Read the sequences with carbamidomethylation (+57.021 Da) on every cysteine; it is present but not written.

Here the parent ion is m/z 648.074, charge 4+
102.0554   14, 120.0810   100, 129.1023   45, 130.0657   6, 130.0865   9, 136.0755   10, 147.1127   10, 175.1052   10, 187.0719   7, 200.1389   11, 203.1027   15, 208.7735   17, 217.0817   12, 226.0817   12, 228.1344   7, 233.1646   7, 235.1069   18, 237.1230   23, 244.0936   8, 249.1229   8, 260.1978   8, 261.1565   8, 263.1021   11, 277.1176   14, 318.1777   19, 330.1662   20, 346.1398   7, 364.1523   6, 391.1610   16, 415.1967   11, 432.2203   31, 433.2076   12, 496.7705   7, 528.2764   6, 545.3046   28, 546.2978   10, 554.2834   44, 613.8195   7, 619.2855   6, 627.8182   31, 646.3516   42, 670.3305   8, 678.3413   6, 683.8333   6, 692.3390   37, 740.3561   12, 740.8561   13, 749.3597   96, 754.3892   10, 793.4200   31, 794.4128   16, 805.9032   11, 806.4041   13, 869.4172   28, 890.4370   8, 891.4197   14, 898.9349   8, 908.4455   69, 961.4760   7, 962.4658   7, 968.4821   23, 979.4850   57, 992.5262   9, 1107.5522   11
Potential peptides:
1) TTKPHAGWIDFENIADFTLNGNK [50%]
2) TTKPHAGWIDFENLADFTLNGNK [50%]
I/L variants: identical fragment masses.
Ion assignments for the leading candidate:
- 147.1127: y1
- 261.1565: y2
- 318.1777: y3
- 432.2203: y4
- 545.3046: y5
- 646.3516: y6
- 793.4200: y7
- 908.4455: y8
- 979.4850: y9
- 203.1027: b2
- 992.5262: b9
- 496.7705: b9++
- 1107.5522: b10
- 554.2834: b10++
- 627.8182: b11++
- 692.3390: b12++
- 749.3597: b13++
- 805.9032: b14++
- 898.9349: b16++
- 129.1023: y1-H2O
- 130.0865: y1-NH3
- 415.1967: y4-NH3
- 528.2764: y5-NH3
- 890.4370: y8-H2O
- 891.4197: y8-NH3
- 961.4760: y9-H2O
- 962.4658: y9-NH3
- 740.3561: b13-H2O++
- 175.1052: a2
- 187.0719: int. AD
- 200.1389: int. NI-CO
- 226.0817: int. EN-H2O
- 228.1344: int. NI
- 235.1069: int. DF-CO
- 244.0936: int. EN
- 249.1229: int. FT
- 263.1021: int. DF
- 277.1176: int. FE
- 346.1398: int. DFT-H2O
- 364.1523: int. DFT
- 391.1610: int. FEN
- 102.0554: imm. E
- 120.0810: imm. F
- 740.8561: b13-H2O++ M+1
- 806.4041: b14++ M+1

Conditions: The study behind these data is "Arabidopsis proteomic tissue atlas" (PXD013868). Sample from Arabidopsis thaliana. Experimental condition: strain: Columbia-0; genotype: wild type. Digestion was done with trypsin. Instrument: Q Exactive HF (fragmentation by HCD).